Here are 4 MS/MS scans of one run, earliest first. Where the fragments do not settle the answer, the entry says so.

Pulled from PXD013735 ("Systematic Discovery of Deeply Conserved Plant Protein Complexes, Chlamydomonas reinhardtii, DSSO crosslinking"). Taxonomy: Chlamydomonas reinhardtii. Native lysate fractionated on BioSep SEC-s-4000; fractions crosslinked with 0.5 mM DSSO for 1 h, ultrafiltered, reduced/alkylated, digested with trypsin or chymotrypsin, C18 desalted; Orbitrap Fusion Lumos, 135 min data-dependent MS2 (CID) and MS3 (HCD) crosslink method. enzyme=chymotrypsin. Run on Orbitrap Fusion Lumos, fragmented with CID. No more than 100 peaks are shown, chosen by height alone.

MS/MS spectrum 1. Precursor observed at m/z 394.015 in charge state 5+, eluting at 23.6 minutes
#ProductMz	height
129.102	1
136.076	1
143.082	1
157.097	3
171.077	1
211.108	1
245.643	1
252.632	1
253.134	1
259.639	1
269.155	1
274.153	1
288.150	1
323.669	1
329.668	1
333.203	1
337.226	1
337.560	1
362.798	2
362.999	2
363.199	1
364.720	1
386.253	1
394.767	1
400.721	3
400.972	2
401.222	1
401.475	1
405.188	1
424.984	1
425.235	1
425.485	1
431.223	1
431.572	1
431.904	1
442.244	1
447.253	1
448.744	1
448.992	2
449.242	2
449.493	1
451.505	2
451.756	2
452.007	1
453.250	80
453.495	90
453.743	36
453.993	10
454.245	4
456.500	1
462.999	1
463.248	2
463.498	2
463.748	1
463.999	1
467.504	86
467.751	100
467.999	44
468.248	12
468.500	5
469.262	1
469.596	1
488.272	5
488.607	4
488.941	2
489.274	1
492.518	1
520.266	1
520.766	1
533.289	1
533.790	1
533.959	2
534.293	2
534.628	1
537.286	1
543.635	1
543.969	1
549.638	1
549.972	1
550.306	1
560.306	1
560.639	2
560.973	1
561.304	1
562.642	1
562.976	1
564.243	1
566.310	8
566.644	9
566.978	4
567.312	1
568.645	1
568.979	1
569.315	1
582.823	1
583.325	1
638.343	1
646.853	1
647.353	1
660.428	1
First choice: VGPPH[Oxidation]GIQVERDKLNKY (prob. 15%) / VGP[Oxidation]PHGIQVERDKLNKY (prob. 10%) / VGPP[Oxidation]HGIQVERDKLNKY (prob. 10%)
The doubt is over which residue is modified.
Interpreted peaks for the first candidate: a2 = 129.102, imm Y = 136.076, b2 = 157.097, b5²⁺ = 252.632, b5²⁺ M+1 = 253.134, y4²⁺ = 269.155, y5²⁺ = 333.203, y15⁵⁺ = 362.798, y15⁵⁺ M+1 = 362.999, y15⁵⁺ M+2 = 363.199, y10³⁺ = 431.572, y10³⁺ M+1 = 431.904, b9-H2O²⁺ = 442.244, y11³⁺ = 469.262, y11³⁺ M+1 = 469.596, y12³⁺ = 488.272, y12³⁺ M+1 = 488.607, y12³⁺ M+2 = 488.941, y12³⁺ M+3 = 489.274, y8²⁺ = 533.289, y8²⁺ M+1 = 533.790, y9²⁺ = 582.823, y9²⁺ M+1 = 583.325, y10-NH3²⁺ = 638.343, y10²⁺ = 646.853, y10²⁺ M+1 = 647.353

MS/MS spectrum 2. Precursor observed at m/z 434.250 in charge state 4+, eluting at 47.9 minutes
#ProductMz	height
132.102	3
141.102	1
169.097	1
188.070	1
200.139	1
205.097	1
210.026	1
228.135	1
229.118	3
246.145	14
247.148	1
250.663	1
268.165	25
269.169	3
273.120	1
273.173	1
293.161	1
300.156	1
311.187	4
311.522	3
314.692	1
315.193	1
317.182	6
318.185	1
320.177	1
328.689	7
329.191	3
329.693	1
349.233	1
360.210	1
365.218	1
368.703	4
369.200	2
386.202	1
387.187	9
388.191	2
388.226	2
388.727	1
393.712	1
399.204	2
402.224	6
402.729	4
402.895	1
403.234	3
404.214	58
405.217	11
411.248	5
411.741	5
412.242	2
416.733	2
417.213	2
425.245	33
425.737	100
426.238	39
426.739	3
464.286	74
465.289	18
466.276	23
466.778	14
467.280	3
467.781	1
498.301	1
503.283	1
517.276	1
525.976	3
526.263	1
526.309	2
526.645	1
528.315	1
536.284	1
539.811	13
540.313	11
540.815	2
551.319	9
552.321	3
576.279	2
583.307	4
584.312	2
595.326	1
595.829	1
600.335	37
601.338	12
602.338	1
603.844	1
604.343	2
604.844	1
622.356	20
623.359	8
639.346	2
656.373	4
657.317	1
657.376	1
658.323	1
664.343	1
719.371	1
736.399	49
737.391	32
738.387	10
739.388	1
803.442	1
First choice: SAKAGLQFPVGRIARY (prob. 85%)
Intensity explained: 16% | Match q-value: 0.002
Interpreted peaks: y8³⁺ = 311.187, y8³⁺ M+1 = 311.522, b7-NH3²⁺ = 320.177, b7²⁺ = 328.689, b7²⁺ M+1 = 329.191, b7²⁺ M+2 = 329.693, y9³⁺ = 360.210, b8-NH3²⁺ = 393.712, b8²⁺ = 402.224, b8²⁺ M+1 = 402.729, y10³⁺ = 402.895, b8²⁺ M+2 = 403.234, y8²⁺ = 466.276, y8²⁺ M+1 = 466.778, y8²⁺ M+2 = 467.280, y8²⁺ M+3 = 467.781, y14³⁺ = 525.976, y14³⁺ M+1 = 526.309, y14³⁺ M+2 = 526.645, b6 = 528.315, y9²⁺ = 539.811, y9²⁺ M+1 = 540.313, y9²⁺ M+2 = 540.815, y10-NH3²⁺ = 595.326, y10-NH3²⁺ M+1 = 595.829, y10²⁺ = 603.844, b7-NH3 = 639.346, b7 = 656.373, b7 M+1 = 657.376, b8 = 803.442

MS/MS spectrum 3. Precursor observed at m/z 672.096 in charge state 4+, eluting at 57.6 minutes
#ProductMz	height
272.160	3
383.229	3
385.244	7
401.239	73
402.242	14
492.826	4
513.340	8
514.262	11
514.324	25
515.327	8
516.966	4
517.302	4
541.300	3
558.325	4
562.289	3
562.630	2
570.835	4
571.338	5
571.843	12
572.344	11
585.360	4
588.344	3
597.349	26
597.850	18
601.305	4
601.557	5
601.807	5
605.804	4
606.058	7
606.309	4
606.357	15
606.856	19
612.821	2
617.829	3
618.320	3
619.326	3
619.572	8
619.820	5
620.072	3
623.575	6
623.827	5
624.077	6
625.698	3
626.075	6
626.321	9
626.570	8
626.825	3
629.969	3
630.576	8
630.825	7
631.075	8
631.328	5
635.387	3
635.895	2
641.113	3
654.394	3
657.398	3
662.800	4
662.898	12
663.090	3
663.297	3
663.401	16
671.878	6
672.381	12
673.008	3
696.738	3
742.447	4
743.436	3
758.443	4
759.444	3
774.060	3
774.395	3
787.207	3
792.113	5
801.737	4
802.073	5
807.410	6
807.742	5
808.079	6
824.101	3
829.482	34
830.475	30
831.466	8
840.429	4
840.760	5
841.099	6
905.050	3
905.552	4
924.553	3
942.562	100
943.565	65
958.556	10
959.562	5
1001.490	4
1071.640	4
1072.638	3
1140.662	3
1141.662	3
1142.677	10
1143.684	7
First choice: no reliable match

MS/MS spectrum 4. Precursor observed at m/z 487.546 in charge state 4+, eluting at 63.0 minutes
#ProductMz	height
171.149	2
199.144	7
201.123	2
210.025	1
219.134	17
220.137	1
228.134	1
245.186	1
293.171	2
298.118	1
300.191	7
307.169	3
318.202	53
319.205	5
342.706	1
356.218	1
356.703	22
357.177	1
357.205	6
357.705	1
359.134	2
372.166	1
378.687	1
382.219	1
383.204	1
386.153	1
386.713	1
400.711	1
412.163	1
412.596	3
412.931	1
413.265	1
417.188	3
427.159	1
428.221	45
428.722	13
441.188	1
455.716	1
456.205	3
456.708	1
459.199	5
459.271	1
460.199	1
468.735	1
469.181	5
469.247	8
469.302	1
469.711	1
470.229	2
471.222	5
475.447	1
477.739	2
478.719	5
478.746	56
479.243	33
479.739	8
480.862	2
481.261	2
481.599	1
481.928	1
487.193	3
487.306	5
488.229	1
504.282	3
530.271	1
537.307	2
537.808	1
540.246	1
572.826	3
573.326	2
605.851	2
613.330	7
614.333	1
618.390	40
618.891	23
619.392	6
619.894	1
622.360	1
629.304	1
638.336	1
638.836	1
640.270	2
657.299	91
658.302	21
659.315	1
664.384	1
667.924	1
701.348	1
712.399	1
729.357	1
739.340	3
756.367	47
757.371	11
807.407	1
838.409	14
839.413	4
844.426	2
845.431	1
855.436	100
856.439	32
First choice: KEQNIVPGIKVDKGLVPL (prob. 45%)
Interpreted peaks: b5²⁺ = 307.169, b6²⁺ = 356.703, b6²⁺ M+1 = 357.205, b6²⁺ M+2 = 357.705, y12³⁺ = 412.596, y12³⁺ M+1 = 412.931, y12³⁺ M+2 = 413.265, b5 = 613.330, b5 M+1 = 614.333, y12²⁺ = 618.390, y12²⁺ M+1 = 618.891, y12²⁺ M+2 = 619.392, y12²⁺ M+3 = 619.894, y13²⁺ = 667.924, b6 = 712.399